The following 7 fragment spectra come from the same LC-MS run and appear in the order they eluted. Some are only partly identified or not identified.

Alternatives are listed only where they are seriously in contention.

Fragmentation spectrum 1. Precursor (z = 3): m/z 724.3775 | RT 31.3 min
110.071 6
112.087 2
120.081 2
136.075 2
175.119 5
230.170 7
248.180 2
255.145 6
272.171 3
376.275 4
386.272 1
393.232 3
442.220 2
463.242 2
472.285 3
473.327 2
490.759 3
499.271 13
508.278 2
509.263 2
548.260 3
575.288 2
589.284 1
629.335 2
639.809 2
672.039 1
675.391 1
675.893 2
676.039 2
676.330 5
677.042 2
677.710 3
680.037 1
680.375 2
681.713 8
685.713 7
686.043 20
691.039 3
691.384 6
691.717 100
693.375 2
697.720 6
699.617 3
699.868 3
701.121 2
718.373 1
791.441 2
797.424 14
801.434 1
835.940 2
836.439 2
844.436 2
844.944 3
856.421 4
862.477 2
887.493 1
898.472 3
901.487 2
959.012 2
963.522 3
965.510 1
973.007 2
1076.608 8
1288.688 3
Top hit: (tmt)-RS(ph)SSRPDLTAVGYSLPR [uncertain]; alternatively (tmt)-RSS(ph)SRPDLTAVGYSLPR [outside chance]; alternatively (tmt)-RSSS(ph)RPDLTAVGYSLPR [outside chance]
The site of the modification is ambiguous.
Explained peaks (first sequence):
110.071 6 unassigned
112.087 2 imm(R-NH3)
120.081 2 unassigned
136.075 2 imm(Y)
175.119 5 y1
230.170 7 whole tag
248.180 2 unassigned
255.145 6 y2-NH3
272.171 3 y2
376.275 4 unassigned
386.272 1 b1
393.232 3 b5-H3PO4++
442.220 2 b5++
463.242 2 unassigned
472.285 3 y4
473.327 2 unassigned
490.759 3 unassigned
499.271 13 b7-H3PO4++
508.278 2 unassigned
509.263 2 unassigned
548.260 3 b7++
575.288 2 unassigned
589.284 1 unassigned
629.335 2 unassigned
639.809 2 unassigned
672.039 1 unassigned
675.391 1 unassigned
675.893 2 unassigned
676.039 2 unassigned
676.330 5 unassigned
677.042 2 unassigned
677.710 3 unassigned
680.037 1 unassigned
680.375 2 unassigned
681.713 8 unassigned
685.713 7 unassigned
686.043 20 unassigned
691.039 3 unassigned
691.384 6 b11-H3PO4++
691.717 100 precursor-H3PO4+++
693.375 2 unassigned
697.720 6 unassigned
699.617 3 unassigned
699.868 3 unassigned
701.121 2 unassigned
718.373 1 precursor-H2O+++
791.441 2 y7
797.424 14 unassigned
801.434 1 b13-H3PO4++
835.940 2 unassigned
836.439 2 unassigned
844.436 2 y16-H3PO4++
844.944 3 b14-H3PO4++
856.421 4 unassigned
862.477 2 y8
887.493 1 unassigned
898.472 3 unassigned
901.487 2 b15-H3PO4++
959.012 2 unassigned
963.522 3 y9
965.510 1 unassigned
973.007 2 unassigned
1076.608 8 y10
1288.688 3 y12

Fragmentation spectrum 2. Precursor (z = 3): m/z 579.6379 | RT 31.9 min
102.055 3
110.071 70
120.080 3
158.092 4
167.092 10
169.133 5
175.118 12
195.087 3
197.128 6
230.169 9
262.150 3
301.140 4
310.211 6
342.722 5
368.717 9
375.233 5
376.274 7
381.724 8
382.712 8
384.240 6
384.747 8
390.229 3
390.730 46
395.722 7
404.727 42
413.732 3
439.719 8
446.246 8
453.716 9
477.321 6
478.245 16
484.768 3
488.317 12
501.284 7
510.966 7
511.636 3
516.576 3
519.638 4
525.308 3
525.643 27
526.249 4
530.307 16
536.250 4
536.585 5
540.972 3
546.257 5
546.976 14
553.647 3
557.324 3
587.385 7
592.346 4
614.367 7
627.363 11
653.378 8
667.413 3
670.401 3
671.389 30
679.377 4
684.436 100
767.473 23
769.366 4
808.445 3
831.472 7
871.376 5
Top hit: (tmt)-TTS(ph)LGHM(ox)PVLLSR [uncertain]; alternatively (tmt)-T(ph)TSLGHM(ox)PVLLSR [outside chance]; alternatively (tmt)-TT(ph)SLGHM(ox)PVLLSR [outside chance]
The site of the modification is ambiguous.
Explained peaks (first sequence):
102.055 3 unassigned
110.071 70 imm(H)
120.080 3 unassigned
158.092 4 y1-NH3
167.092 10 internal GH-CO
169.133 5 internal PV-CO
175.118 12 y1
195.087 3 internal GH
197.128 6 internal PV
230.169 9 whole tag
262.150 3 y2
301.140 4 unassigned
310.211 6 internal PVL
342.722 5 y6++
368.717 9 unassigned
375.233 5 y3
376.274 7 unassigned
381.724 8 unassigned
382.712 8 unassigned
384.240 6 unassigned
384.747 8 unassigned
390.229 3 unassigned
390.730 46 unassigned
395.722 7 unassigned
404.727 42 b6-H3PO4++
413.732 3 unassigned
439.719 8 unassigned
446.246 8 unassigned
453.716 9 b6++
477.321 6 unassigned
478.245 16 b7-H3PO4++
484.768 3 y8++
488.317 12 y4
501.284 7 b3-H3PO4
510.966 7 unassigned
511.636 3 unassigned
516.576 3 unassigned
519.638 4 unassigned
525.308 3 unassigned
525.643 27 unassigned
526.249 4 unassigned
530.307 16 unassigned
536.250 4 unassigned
536.585 5 unassigned
540.972 3 unassigned
546.257 5 unassigned
546.976 14 precursor-H3PO4+++
553.647 3 unassigned
557.324 3 unassigned
587.385 7 y5
592.346 4 unassigned
614.367 7 b4-H3PO4
627.363 11 unassigned
653.378 8 unassigned
667.413 3 y6-NH3
670.401 3 unassigned
671.389 30 b5-H3PO4
679.377 4 unassigned
684.436 100 y6
767.473 23 y7-CH4SO
769.366 4 b5
808.445 3 b6-H3PO4
831.472 7 y7
871.376 5 unassigned

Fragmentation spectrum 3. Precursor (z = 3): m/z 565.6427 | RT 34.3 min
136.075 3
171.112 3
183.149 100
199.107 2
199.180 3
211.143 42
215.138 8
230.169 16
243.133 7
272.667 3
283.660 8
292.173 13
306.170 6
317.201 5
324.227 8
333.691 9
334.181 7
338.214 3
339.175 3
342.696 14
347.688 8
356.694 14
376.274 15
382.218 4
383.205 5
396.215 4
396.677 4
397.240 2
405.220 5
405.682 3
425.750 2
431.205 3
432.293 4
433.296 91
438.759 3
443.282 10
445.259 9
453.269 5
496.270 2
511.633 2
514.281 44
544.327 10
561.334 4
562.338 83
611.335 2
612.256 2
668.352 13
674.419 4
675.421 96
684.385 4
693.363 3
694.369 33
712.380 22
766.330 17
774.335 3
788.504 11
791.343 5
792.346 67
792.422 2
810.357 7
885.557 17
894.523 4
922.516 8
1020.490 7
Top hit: (tmt)-SQS(ph)PTPILEGK(tmt) [secure]
Explained peaks:
136.075 3 unassigned
171.112 3 internal PT-CO
183.149 100 internal PI-CO
199.107 2 internal PT
199.180 3 unassigned
211.143 42 internal PI
215.138 8 internal LE-CO
230.169 16 whole tag
243.133 7 internal LE
272.667 3 y3-H2O++
283.660 8 unassigned
292.173 13 unassigned
306.170 6 unassigned
317.201 5 b1
324.227 8 internal PIL
333.691 9 unassigned
334.181 7 unassigned
338.214 3 y4++
339.175 3 unassigned
342.696 14 unassigned
347.688 8 unassigned
356.694 14 unassigned
376.274 15 y1
382.218 4 unassigned
383.205 5 unassigned
396.215 4 unassigned
396.677 4 unassigned
397.240 2 unassigned
405.220 5 unassigned
405.682 3 unassigned
425.750 2 unassigned
431.205 3 unassigned
432.293 4 unassigned
433.296 91 y2
438.759 3 unassigned
443.282 10 y6++
445.259 9 b2
453.269 5 internal PILE
496.270 2 unassigned
511.633 2 unassigned
514.281 44 b3-H3PO4
544.327 10 y3-H2O
561.334 4 unassigned
562.338 83 y3
611.335 2 b4-H3PO4
612.256 2 b3
668.352 13 unassigned
674.419 4 unassigned
675.421 96 y4
684.385 4 unassigned
693.363 3 unassigned
694.369 33 unassigned
712.380 22 b5-H3PO4
766.330 17 unassigned
774.335 3 unassigned
788.504 11 y5
791.343 5 unassigned
792.346 67 b5-H2O
792.422 2 unassigned
810.357 7 b5
885.557 17 y6
894.523 4 unassigned
922.516 8 b7-H3PO4
1020.490 7 b7

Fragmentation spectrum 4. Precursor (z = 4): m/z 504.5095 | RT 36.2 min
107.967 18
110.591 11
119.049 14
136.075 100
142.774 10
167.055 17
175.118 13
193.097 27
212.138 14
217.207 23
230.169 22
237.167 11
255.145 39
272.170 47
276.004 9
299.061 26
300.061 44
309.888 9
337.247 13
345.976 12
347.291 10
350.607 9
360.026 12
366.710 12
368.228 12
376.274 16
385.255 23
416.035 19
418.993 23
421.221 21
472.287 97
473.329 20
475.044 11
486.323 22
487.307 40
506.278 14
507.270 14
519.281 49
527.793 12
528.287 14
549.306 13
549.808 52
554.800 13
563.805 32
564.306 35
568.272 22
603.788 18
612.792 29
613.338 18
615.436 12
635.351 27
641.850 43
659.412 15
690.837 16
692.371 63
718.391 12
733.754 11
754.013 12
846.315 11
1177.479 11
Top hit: (tmt)-S(ph)SSRPDLTAVGYSLPR [uncertain]; alternatively (tmt)-SS(ph)SRPDLTAVGYSLPR [outside chance]; alternatively (tmt)-SSS(ph)RPDLTAVGYSLPR [outside chance]
The site of the modification is ambiguous.
Explained peaks (first sequence):
107.967 18 unassigned
110.591 11 unassigned
119.049 14 unassigned
136.075 100 imm(Y)
142.774 10 unassigned
167.055 17 unassigned
175.118 13 y1
193.097 27 unassigned
212.138 14 unassigned
217.207 23 unassigned
230.169 22 whole tag
237.167 11 unassigned
255.145 39 y2-NH3
272.170 47 y2
276.004 9 unassigned
299.061 26 unassigned
300.061 44 unassigned
309.888 9 unassigned
337.247 13 unassigned
345.976 12 unassigned
347.291 10 unassigned
350.607 9 unassigned
360.026 12 unassigned
366.710 12 unassigned
368.228 12 y3-NH3
376.274 16 unassigned
385.255 23 y3
416.035 19 unassigned
418.993 23 unassigned
421.221 21 b6-H3PO4++
472.287 97 y4
473.329 20 unassigned
475.044 11 unassigned
486.323 22 unassigned
487.307 40 unassigned
506.278 14 unassigned
507.270 14 unassigned
519.281 49 unassigned
527.793 12 unassigned
528.287 14 b8-H3PO4++
549.306 13 unassigned
549.808 52 unassigned
554.800 13 unassigned
563.805 32 b9-H3PO4++
564.306 35 b9-H3PO4++ isotope
568.272 22 b8-H2O++
603.788 18 b9-H2O++
612.792 29 b9++
613.338 18 b10-H3PO4++
615.436 12 unassigned
635.351 27 y5
641.850 43 b11-H3PO4++
659.412 15 unassigned
690.837 16 b11++
692.371 63 y6
718.391 12 unassigned
733.754 11 unassigned
754.013 12 unassigned
846.315 11 unassigned
1177.479 11 unassigned

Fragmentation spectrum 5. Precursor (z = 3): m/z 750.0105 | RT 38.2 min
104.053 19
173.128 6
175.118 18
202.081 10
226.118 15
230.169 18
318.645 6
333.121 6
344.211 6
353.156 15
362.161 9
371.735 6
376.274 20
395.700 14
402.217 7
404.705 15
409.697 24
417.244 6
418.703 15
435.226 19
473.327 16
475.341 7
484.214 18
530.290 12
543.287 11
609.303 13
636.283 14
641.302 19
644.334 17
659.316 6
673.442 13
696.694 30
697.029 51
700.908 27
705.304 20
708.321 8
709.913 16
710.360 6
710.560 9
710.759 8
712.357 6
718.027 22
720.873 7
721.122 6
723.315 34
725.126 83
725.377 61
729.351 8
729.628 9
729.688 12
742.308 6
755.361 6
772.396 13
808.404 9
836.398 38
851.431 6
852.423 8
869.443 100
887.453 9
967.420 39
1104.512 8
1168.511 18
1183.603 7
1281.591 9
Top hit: (tmt)-GDSM(ox)SIMSNLPQTGS(ph)LER [probable]
Explained peaks:
104.053 19 imm(M)
173.128 6 unassigned
175.118 18 y1
202.081 10 unassigned
226.118 15 unassigned
230.169 18 whole tag
318.645 6 unassigned
333.121 6 internal MSN
344.211 6 unassigned
353.156 15 unassigned
362.161 9 unassigned
371.735 6 unassigned
376.274 20 unassigned
395.700 14 unassigned
402.217 7 b2
404.705 15 unassigned
409.697 24 unassigned
417.244 6 y3
418.703 15 unassigned
435.226 19 y8-H3PO4++
473.327 16 unassigned
475.341 7 unassigned
484.214 18 y8++
530.290 12 unassigned
543.287 11 y5-H3PO4
609.303 13 unassigned
636.283 14 b4
641.302 19 unassigned
644.334 17 y6-H3PO4
659.316 6 b5-CH4SO
673.442 13 unassigned
696.694 30 unassigned
697.029 51 unassigned
700.908 27 unassigned
705.304 20 b5-H2O
708.321 8 unassigned
709.913 16 unassigned
710.360 6 unassigned
710.560 9 unassigned
710.759 8 unassigned
712.357 6 unassigned
718.027 22 unassigned
720.873 7 unassigned
721.122 6 unassigned
723.315 34 b5
725.126 83 unassigned
725.377 61 unassigned
729.351 8 unassigned
729.628 9 unassigned
729.688 12 unassigned
742.308 6 y6
755.361 6 unassigned
772.396 13 y7-H3PO4
808.404 9 a6
836.398 38 b6
851.431 6 unassigned
852.423 8 unassigned
869.443 100 y8-H3PO4
887.453 9 unassigned
967.420 39 y8
1104.512 8 b9-CH4SO
1168.511 18 b9
1183.603 7 y11-H3PO4
1281.591 9 b10

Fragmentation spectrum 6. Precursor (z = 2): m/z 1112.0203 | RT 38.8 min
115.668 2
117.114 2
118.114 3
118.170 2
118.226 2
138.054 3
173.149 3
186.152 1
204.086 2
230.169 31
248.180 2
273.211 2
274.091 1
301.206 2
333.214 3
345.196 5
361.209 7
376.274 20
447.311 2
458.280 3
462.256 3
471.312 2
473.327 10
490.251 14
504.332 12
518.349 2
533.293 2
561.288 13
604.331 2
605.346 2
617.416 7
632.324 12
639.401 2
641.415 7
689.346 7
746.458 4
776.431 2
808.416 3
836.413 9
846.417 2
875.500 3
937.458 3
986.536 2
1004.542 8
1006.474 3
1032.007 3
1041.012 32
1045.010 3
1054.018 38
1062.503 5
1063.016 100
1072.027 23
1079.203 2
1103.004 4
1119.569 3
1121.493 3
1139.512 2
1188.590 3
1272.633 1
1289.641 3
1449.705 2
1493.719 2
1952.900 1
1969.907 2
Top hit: (tmt)-MEAAGFTS(ph)DEEEIQK(tmt) [secure]
Explained peaks:
115.668 2 unassigned
117.114 2 unassigned
118.114 3 unassigned
118.170 2 unassigned
118.226 2 unassigned
138.054 3 unassigned
173.149 3 unassigned
186.152 1 unassigned
204.086 2 unassigned
230.169 31 whole tag
248.180 2 unassigned
273.211 2 unassigned
274.091 1 unassigned
301.206 2 unassigned
333.214 3 a1
345.196 5 unassigned
361.209 7 b1
376.274 20 y1
447.311 2 unassigned
458.280 3 unassigned
462.256 3 a2
471.312 2 unassigned
473.327 10 unassigned
490.251 14 b2
504.332 12 y2
518.349 2 unassigned
533.293 2 a3
561.288 13 b3
604.331 2 a4
605.346 2 unassigned
617.416 7 y3
632.324 12 b4
639.401 2 unassigned
641.415 7 unassigned
689.346 7 b5
746.458 4 y4
776.431 2 unassigned
808.416 3 a6
836.413 9 b6
846.417 2 unassigned
875.500 3 y5
937.458 3 b7
986.536 2 y6-H2O
1004.542 8 y6
1006.474 3 b8-H3PO4
1032.007 3 unassigned
1041.012 32 unassigned
1045.010 3 unassigned
1054.018 38 unassigned
1062.503 5 unassigned
1063.016 100 precursor-H3PO4++
1072.027 23 unassigned
1079.203 2 unassigned
1103.004 4 precursor-H2O++
1119.569 3 y7
1121.493 3 unassigned
1139.512 2 unassigned
1188.590 3 y8-H3PO4
1272.633 1 unassigned
1289.641 3 y9-H3PO4
1449.705 2 unassigned
1493.719 2 y11-H3PO4
1952.900 1 unassigned
1969.907 2 unassigned

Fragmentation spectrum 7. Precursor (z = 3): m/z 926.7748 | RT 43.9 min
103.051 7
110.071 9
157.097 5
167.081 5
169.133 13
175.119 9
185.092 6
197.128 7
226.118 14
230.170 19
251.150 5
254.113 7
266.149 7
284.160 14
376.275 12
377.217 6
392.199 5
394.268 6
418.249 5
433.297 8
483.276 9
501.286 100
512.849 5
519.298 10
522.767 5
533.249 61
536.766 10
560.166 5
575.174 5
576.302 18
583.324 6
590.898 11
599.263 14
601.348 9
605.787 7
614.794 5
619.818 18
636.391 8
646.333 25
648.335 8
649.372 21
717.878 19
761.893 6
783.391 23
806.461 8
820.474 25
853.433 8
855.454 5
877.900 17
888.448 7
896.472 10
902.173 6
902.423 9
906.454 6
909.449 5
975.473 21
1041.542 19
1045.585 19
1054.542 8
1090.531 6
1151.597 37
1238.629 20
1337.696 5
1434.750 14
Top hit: (tmt)-STT(ph)PPLS(ph)PSSPVSPSALHLPTC(cam)R [probable]
Explained peaks:
103.051 7 unassigned
110.071 9 imm(H)
157.097 5 internal PS-CO
167.081 5 internal PS-H2O
169.133 13 internal PV-CO
175.119 9 y1
185.092 6 internal PS
197.128 7 internal PV
226.118 14 unassigned
230.170 19 whole tag
251.150 5 internal LH
254.113 7 unassigned
266.149 7 internal SPV-H2O
284.160 14 internal SPV
376.275 12 unassigned
377.217 6 unassigned
392.199 5 y6++
394.268 6 unassigned
418.249 5 b2
433.297 8 unassigned
483.276 9 unassigned
501.286 100 b3-H3PO4
512.849 5 unassigned
519.298 10 unassigned
522.767 5 unassigned
533.249 61 y4
536.766 10 unassigned
560.166 5 unassigned
575.174 5 unassigned
576.302 18 y10++
583.324 6 unassigned
590.898 11 unassigned
599.263 14 b3
601.348 9 unassigned
605.787 7 unassigned
614.794 5 unassigned
619.818 18 y11++
636.391 8 unassigned
646.333 25 y5
648.335 8 unassigned
649.372 21 unassigned
717.878 19 y13++
761.893 6 unassigned
783.391 23 y6
806.461 8 unassigned
820.474 25 unassigned
853.433 8 y16++
855.454 5 unassigned
877.900 17 unassigned
888.448 7 b6-H2O
896.472 10 y7
902.173 6 unassigned
902.423 9 unassigned
906.454 6 b6
909.449 5 unassigned
975.473 21 b7-H3PO4
1041.542 19 y20-H3PO4++
1045.585 19 unassigned
1054.542 8 y9
1090.531 6 y20++
1151.597 37 y10
1238.629 20 y11
1337.696 5 y12
1434.750 14 y13

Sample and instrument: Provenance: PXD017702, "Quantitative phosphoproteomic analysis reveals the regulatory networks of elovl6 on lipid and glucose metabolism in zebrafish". Organism of origin: Danio rerio. The study asks how loss of the fatty acid elongase elovl6 rewires lipid and glucose metabolism in zebrafish liver. Livers of wild-type and elovl6 knockout fish (three fish pooled per sample, three samples per genotype) were analysed by transcriptomics, TMT proteomics and TMT phosphoproteomics. These runs are high-pH fractions of one TMT-labelled, phosphopeptide-enriched pool holding both genotypes. Liver lysis in 8 M urea, trypsin digestion, TMT labelling and pooling, high-pH reverse-phase fractionation into 6 fractions, IMAC phosphopeptide enrichment; nanoLC (EASY-nLC 1000) Q Exactive Plus DDA, HCD. Sample conditions: material: liver; extract: IMAC phosphopeptide enrichment; tmt mix: wild type and elovl6 knockout livers. Digestion of the proteins employed trypsin. For these measurements the instrument was Q Exactive Plus and fragmentation was done by HCD.